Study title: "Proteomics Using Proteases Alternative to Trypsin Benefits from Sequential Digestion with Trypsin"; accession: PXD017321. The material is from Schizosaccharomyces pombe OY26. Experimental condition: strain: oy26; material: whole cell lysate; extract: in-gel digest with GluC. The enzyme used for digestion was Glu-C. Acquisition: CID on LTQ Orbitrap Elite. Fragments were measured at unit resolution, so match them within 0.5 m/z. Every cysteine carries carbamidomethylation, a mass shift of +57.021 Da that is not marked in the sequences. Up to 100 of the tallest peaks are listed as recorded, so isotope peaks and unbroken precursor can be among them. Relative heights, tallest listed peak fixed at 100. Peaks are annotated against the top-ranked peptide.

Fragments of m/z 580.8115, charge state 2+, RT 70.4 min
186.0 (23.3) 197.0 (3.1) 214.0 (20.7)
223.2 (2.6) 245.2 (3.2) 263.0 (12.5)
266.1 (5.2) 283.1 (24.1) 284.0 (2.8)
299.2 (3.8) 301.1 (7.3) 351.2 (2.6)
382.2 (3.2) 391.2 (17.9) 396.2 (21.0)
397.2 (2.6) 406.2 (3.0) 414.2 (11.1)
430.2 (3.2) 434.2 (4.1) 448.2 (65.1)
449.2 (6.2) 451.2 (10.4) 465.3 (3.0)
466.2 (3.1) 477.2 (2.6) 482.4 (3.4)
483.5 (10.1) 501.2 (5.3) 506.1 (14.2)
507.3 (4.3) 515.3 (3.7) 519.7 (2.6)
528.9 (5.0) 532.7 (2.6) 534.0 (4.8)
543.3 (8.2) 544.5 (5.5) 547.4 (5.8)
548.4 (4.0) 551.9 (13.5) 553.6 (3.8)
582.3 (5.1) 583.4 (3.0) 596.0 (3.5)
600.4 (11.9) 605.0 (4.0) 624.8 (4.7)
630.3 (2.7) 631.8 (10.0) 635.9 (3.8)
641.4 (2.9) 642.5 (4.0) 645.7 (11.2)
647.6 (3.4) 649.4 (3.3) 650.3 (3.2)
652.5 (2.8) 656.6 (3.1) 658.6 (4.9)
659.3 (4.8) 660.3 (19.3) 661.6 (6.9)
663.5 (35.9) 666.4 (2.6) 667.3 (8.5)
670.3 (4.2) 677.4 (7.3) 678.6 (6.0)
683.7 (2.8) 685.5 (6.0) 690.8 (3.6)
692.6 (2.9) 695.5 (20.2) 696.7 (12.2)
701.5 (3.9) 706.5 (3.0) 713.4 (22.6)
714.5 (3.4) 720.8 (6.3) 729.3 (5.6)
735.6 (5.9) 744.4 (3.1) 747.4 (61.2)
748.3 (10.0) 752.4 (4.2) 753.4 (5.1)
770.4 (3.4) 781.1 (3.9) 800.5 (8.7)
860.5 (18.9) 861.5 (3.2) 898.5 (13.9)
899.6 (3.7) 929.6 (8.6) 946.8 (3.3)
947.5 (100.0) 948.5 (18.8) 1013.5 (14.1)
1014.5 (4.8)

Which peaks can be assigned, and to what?
263.0 = y2 +DE; 391.2 = y3 +K; 448.2 = y4 +G; 660.3 = y6 +VI; 747.4 = y7 +S; 860.5 = y8 +I; 947.5 = y9 +S; 214.0 = b2 +NV; 301.1 = b3 +S; 414.2 = b4 +I; 501.2 = b5 +S; 600.4 = b6 +V; 713.4 = b7 +I; 770.4 = b8 +G; 898.5 = b9 +K; 1013.5 = b10 +D; 430.2 = y4-18; 543.3 = y5-18; 729.3 = y7-18; 929.6 = y9-18; 197.0 = b2-17; 283.1 = b3-18; 396.2 = b4-18; 695.5 = b7-18; 752.4 = b8-18; 753.4 = b8-17; 186.0 = a2; 449.2 = y4 13C; 714.5 = b7 13C; 748.3 = y7 13C; 861.5 = y8 13C; 899.6 = b9 13C; 948.5 = y9 13C; 1014.5 = b10 13C

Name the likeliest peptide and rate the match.
NVSISVIGKDE
Estimated confidence: very strong

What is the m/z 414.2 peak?
The ion b4 gives the peak at m/z 414.2; it corresponds to the first 4 residues (NVSI), charge 1+.

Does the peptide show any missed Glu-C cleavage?
No missed cleavages.

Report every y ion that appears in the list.
y2, y3, y4, y6, y7, y8 and y9.

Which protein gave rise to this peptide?
Probable proteasome subunit alpha type-6 (SPAC6G10.04c, O14250), residues 209 to 219.